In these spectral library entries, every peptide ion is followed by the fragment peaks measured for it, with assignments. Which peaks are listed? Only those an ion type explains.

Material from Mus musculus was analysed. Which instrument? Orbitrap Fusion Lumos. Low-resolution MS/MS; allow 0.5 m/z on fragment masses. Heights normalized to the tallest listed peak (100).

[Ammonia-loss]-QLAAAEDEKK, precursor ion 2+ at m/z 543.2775
129.1 <100> (y1-H2O+)
147.1 <37> (y1+)
197.2 <24> (a2+)
225.1 <17> (b2+)
268.2 <32> (a3+)
275.2 <25> (y2+)
296.2 <54> (b3+)
339.2 <19> (a4+)
349.2 <16> (b4-H2O+)
360.4 <15> (y6++)
367.1 <21> (b4+)
386.3 <15> (y3-H2O+)
519.2 <18> (y4+)
648.3 <28> (y5+)
719.3 <48> (y6+)
720.3 <15> (y6+ iso1)
790.4 <36> (y7+)
P(correct): 0.99

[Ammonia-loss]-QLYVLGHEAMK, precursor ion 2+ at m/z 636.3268
129.1 <19> (y1-H2O+)
136.1 <100> (immonium Y)
147.2 <17> (y1+)
197.2 <8> (a2+)
278.2 <9> (y2+)
308.2 <8> (y5++)
349.2 <8> (y3+)
360.1 <9> (a3+)
388.2 <19> (b3+)
459.3 <8> (a4+)
478.2 <11> (y4+)
487.3 <9> (b4+)
615.3 <9> (y5+)
672.3 <28> (y6+)
673.3 <9> (y6+ iso1)
785.4 <26> (y7+)
786.3 <9> (y7+ iso1)
884.3 <7> (y8+)
P(correct): 0.99